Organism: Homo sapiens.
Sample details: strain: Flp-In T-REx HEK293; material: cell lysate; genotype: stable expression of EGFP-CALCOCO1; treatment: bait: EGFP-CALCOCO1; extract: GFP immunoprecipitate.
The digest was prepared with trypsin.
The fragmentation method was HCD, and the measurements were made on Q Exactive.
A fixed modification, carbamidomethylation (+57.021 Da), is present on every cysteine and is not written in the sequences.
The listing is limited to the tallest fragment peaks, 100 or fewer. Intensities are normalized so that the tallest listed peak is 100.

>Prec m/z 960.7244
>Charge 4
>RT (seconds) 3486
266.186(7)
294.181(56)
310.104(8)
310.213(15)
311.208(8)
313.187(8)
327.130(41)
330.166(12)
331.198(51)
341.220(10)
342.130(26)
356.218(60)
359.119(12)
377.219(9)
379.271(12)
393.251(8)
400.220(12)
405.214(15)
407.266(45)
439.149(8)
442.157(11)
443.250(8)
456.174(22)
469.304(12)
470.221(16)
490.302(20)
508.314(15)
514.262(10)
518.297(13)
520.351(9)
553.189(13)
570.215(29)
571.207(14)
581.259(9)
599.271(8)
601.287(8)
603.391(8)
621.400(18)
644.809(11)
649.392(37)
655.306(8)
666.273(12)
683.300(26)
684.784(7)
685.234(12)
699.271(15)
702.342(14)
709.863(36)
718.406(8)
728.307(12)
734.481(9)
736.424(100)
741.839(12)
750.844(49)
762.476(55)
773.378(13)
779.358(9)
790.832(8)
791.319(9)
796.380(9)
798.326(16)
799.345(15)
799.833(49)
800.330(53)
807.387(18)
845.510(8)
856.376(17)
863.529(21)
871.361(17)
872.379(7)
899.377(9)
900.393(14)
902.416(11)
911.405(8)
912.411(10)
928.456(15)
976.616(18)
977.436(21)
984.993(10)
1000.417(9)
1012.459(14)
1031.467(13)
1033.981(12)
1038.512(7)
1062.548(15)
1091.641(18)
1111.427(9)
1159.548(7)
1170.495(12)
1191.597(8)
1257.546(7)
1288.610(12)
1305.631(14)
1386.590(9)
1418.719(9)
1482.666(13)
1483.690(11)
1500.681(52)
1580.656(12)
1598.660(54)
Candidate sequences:
1. LLEPPVLTLDPNDENLILEIPDEKEEATSNS[Phospho]PSK 95%
Modified residues: phosphorylation on S31; Intensity explained: 68%; Bond coverage: 17 of 33; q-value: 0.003; Source protein: Transcription initiation factor TFIID subunit 1 (TAF1, P21675); Protein positions: 515-548; Taxon: Homo sapiens
Explained peaks: int(PPV) 294.181; int(PVL) 310.213; y3-H2O 313.187; int(DPN) 327.130; int(TLD) 330.166; y3 331.198; int(NLI) 341.220; int(PDE) 342.130; b3 356.218; int(NDE) 359.119; y4-H3PO4 400.220; int(PPVL) 407.266; int(DPND) 442.157; int(LTLD) 443.250; int(PNDE) 456.174; int(LILE) 469.304; int(PPVLT) 508.314; y5-H3PO4 514.262; int(PNDEN) 570.215; int(PDEKE) 599.271; y6-H3PO4 601.287; a6 621.400; y12-H3PO4^2 644.809; b6 649.392; int(PNDENL) 683.300; y12-H2O^2 684.784; y6 699.271; y7-H3PO4 702.342; int(PDEKEE) 728.307; a7 734.481; y14-H3PO4^2 750.844; b7 762.476; y8-H3PO4 773.378; y14-H2O^2 790.832; y14-NH3^2 791.319; y14^2 799.833; y7 800.330; y15-H3PO4^2 807.387; b8-H2O 845.510; y15^2 856.376; b8 863.529; y8 871.361; y9-H3PO4 902.416; y17-H3PO4^2 928.456; b9 976.616; y17^2 977.436; y18-H3PO4^2 984.993; y9 1000.417; y10-H3PO4 1031.467; y18^2 1033.981; b10 1091.641; y10-H2O 1111.427; y11-H3PO4 1159.548; y11 1257.546; y12-H3PO4 1288.610; y12 1386.590; y14-H3PO4 1500.681; y14-H2O 1580.656; y14 1598.660